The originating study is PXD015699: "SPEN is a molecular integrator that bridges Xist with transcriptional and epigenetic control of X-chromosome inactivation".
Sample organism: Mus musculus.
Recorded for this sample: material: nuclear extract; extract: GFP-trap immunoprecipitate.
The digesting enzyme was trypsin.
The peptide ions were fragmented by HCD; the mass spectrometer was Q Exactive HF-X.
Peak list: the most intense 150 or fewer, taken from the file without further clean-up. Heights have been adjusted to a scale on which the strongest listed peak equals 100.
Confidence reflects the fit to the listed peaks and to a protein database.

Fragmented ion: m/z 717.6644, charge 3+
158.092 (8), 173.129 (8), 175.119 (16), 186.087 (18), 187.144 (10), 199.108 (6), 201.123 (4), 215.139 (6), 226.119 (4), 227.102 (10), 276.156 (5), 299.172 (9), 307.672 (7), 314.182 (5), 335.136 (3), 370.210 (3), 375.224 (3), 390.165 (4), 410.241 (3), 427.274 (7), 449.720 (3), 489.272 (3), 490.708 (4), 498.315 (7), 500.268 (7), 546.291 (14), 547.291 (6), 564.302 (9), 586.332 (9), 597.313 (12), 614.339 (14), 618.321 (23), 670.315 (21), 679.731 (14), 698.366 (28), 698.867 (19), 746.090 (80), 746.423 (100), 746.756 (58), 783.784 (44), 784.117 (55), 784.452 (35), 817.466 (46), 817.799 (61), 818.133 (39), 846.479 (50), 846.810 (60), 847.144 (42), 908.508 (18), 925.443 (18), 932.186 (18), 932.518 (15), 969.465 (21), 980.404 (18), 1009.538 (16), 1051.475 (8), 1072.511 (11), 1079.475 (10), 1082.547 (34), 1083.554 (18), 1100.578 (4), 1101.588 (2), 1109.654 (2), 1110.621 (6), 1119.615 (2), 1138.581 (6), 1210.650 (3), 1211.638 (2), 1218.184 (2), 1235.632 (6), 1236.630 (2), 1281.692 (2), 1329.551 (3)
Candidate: MNCDRVFNVFCLYGNVEK (0.90)
Modifications: none
Precursor error: -1.6 ppm
Matched intensity: 8%
Cleavages seen: 8 of 17
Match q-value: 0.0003
Organism: Mus musculus
Stretches of unproven order: M1-N8, L12-Y13, E17-K18
Fragment assignments:
* 276.156 = y2
* 375.224 = y3
* 489.272 = y4
* 490.708 = b8 2+
* 546.291 = y5
* 547.291 = y5 M+1
* 925.443 = y8
* 980.404 = b8
* 1051.475 = a9
* 1072.511 = y9
* 1079.475 = b9
* 1329.551 = b11
Probably co-isolated: SLPEYLENMVIK (2+), giving b2 201.123, y7 846.479, y8 1009.538, y9 1138.581, y10 1235.632